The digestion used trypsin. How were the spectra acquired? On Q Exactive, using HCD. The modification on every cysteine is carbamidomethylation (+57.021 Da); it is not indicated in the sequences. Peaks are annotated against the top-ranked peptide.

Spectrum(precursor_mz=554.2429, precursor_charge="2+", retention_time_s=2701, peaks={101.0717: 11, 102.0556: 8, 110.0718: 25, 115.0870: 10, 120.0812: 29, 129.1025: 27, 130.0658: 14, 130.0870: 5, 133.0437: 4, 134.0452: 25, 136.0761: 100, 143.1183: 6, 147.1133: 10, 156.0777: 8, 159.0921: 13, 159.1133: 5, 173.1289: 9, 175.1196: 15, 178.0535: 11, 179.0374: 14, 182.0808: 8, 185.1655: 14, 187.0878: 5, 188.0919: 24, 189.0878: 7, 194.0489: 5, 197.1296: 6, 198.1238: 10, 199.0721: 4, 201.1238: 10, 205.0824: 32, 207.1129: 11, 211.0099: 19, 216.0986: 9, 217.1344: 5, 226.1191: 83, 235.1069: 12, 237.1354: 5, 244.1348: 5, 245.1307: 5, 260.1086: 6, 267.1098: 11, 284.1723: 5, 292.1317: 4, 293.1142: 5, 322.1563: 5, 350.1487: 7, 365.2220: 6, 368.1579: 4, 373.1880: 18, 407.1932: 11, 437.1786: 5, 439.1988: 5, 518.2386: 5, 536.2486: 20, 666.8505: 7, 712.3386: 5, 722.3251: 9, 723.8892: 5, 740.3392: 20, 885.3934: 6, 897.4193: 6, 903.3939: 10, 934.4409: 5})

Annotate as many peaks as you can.
136.0761: immonium Y, 205.0824: y2, 134.0452: y1, 110.0718: immonium H, 740.3392: b6, 536.2486: b5-H2O, 373.1880: int(SVW), 159.0921: immonium W, 267.1098: b2, 722.3251: b6-H2O, 102.0556: a1, 350.1487: b3-H2O, 885.3934: b7-H2O, 712.3386: a6, 437.1786: b4-H2O, 368.1579: b3

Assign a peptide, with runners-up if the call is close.
EHTSVWYAD - near certain